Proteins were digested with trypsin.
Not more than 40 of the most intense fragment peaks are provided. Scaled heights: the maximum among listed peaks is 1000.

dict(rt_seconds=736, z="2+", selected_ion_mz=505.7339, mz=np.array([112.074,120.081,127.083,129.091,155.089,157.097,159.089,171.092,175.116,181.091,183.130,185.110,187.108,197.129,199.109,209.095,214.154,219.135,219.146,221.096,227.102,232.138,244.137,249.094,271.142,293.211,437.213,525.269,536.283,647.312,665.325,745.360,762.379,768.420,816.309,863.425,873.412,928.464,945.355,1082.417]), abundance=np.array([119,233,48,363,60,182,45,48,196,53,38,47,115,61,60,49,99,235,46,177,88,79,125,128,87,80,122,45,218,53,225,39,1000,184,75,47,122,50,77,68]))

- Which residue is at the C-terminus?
  Arginine [R].

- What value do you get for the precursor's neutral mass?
  1009.453 Da, calculated as (m/z − 1.00728) × 2.

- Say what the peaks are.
  y1 +R 175.116, y3 +FD 437.213, y4 +V 536.283, y5 +E 665.325, y6 +P 762.379, y7 +T 863.425, y5-H2O 647.312, y6-NH3 745.360, a2 221.096, internal TP 199.109, internal PE 227.102, immonium F 120.081

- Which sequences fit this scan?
  M[Oxidation]TPEVFDR
Match probability: 0.99

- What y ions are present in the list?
  y1, y3, y4, y5, y6 and y7.